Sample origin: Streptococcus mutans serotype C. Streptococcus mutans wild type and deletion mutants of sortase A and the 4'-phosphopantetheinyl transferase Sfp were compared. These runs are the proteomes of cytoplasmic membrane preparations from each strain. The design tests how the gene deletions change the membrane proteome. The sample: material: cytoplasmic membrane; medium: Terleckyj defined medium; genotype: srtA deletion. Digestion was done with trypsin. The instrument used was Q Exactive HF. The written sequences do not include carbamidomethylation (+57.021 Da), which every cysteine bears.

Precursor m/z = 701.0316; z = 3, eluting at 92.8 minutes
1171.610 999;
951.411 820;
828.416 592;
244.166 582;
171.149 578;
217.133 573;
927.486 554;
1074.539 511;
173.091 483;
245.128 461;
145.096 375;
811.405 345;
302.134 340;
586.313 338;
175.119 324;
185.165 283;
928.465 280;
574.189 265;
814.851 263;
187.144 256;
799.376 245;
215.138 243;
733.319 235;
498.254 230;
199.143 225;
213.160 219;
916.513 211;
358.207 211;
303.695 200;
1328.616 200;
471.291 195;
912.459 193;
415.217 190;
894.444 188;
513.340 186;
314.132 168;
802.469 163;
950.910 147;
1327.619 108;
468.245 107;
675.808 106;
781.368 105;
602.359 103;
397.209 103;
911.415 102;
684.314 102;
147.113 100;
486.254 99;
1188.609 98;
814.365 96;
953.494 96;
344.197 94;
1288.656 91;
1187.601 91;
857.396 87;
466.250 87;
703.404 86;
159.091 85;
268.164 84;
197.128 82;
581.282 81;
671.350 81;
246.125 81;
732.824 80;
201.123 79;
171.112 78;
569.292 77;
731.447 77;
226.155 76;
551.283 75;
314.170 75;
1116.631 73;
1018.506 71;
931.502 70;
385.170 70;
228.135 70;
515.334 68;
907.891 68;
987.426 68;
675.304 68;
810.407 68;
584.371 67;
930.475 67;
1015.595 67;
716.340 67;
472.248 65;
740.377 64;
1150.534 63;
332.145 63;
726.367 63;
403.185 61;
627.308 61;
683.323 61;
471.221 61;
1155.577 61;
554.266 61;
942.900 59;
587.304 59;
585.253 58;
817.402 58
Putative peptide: TAELATETLPFVQNDLNPK
Confidence: 0.99
Modifications: none; Calculated monoisotopic mass: 2100.0739 Da; Error: -0.4 ppm; Intensity explained: 41%; Cleavages seen: 16 of 18; Source protein: Chromosomal replication initiator protein DnaA (dnaA, Q8DWN9); Protein positions: 97-115; Order taken from the database: T1-A2, Q13-N14
Matched peaks: y10 = 1171.610; y7 = 828.416; y2 = 244.166; y8 = 927.486; y9 = 1074.539; b2 = 173.091; a2 = 145.096; b3 = 302.134; y5 = 586.313; b8-H2O = 799.376; y3 = 358.207; y4 = 471.291; b9-H2O = 912.459; b4 = 415.217; int(TET-H2O) = 314.132; b5-H2O = 468.245; b4-H2O = 397.209; y1 = 147.113; b5 = 486.254; int(PFV) = 344.197; b6-H2O = 569.292; y2-H2O = 226.155; int(AEL) = 314.170; y7-H2O = 810.407; b9 = 930.475; b7 = 716.340; int(TET) = 332.145; y6-NH3 = 683.323; int(QNDL) = 471.221; b6 = 587.304; b8 = 817.402